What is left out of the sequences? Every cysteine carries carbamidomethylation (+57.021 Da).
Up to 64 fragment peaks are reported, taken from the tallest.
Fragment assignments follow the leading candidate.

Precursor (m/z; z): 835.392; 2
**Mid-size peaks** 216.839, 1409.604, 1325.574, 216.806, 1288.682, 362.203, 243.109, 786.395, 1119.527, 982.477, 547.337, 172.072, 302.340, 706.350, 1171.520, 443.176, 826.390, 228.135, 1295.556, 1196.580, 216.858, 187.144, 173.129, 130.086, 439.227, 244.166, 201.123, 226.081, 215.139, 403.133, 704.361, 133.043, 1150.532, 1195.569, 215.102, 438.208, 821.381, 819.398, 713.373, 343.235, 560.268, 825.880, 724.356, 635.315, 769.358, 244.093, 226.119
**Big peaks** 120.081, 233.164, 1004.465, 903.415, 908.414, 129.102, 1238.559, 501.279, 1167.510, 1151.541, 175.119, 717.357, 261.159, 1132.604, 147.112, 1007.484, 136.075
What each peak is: 147.11 (y1 +K), 362.20 (y3 +TN), 635.32 (y5 +CI), 706.35 (y6 +A), 821.38 (y7 +D), 908.41 (y8 +S), 1007.48 (y9 +V), 1167.51 (y10 +C), 1238.56 (y11 +A), 1295.56 (y12 +G), 261.16 (b2 +FI), 1409.60 (b13), 129.10 (y1-18), 130.09 (y1-17), 233.16 (a2), 826.39 (p-18(2+)), 243.11 (internal-NGA), 120.08 (imm F), 133.04 (imm C(cam))
Candidates:
1. FINGACVSDACITNK	very likely
PTMs: only the fixed ones | Calculated monoisotopic mass: 1668.7600 Da | Explained intensity: 40% | Backbone bonds with an ion: 12 of 14 | Residues the ladder does not order: F1-I2, C11-I12

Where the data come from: The sample material stems from Giardia duodenalis assemblage B. Conditions of this sample: strain: WBC6; material: trophozoites; genotype: wild type (untransfected); medium: modified TYI-S-33. Digestion: trypsin. Spectra from Q Exactive HF, fragmentation method HCD.